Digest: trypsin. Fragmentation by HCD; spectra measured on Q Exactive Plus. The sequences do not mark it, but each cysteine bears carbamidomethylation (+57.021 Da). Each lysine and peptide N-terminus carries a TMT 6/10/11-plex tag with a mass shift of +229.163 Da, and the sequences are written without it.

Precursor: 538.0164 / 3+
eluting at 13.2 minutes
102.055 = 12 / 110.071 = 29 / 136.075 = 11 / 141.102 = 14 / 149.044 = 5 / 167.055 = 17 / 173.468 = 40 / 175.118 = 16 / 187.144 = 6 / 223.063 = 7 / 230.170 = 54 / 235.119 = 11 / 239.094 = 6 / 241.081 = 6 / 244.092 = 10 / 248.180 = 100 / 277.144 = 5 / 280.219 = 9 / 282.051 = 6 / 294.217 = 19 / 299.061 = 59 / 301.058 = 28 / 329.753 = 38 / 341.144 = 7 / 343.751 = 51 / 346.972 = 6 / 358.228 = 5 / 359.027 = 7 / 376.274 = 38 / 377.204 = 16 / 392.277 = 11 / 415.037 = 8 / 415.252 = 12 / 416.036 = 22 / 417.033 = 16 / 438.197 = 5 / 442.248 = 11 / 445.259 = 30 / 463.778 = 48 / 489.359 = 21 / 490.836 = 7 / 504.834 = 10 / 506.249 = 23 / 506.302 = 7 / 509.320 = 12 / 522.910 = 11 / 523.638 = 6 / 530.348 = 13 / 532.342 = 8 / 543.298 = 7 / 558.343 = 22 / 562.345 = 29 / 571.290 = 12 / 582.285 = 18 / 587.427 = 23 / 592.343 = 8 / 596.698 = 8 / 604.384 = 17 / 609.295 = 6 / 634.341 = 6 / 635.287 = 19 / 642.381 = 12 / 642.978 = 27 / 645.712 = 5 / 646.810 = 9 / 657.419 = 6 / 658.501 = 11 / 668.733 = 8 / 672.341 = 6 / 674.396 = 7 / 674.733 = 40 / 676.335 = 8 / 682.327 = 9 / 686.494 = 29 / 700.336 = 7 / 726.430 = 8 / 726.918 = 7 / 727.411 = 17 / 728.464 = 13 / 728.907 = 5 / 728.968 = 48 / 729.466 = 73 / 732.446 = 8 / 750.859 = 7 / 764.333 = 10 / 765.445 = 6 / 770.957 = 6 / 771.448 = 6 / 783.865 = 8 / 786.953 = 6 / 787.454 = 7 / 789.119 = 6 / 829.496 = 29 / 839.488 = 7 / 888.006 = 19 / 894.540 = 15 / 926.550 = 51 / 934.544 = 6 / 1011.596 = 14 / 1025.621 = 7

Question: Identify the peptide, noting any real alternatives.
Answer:
#1 KVPPQDIK	99%

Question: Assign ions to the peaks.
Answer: whole tag (230.170) | b1 2+ (294.217) | internal PQD (341.144) | b2 2+ (343.751) | y1 (376.274) | b3 2+ (392.277) | y5 2+ (415.252) | internal PPQD (438.197) | y6 2+ (463.778) | y2 (489.359) | b5 2+ (504.834) | prec-NH3 3+ (532.342) | b6 2+ (562.345) | b1 (587.427) | y3 (604.384) | a2 (658.501) | b2 (686.494) | y4 (732.446) | y5 (829.496) | y6 (926.550) | y7 (1025.621)

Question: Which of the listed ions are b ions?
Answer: b1, b2, b3, b5 and b6.

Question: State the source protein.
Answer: polynucleotide adenylyltransferase (CTHT_0029400, G0S852, Chaetomium thermophilum), residues 704 to 711.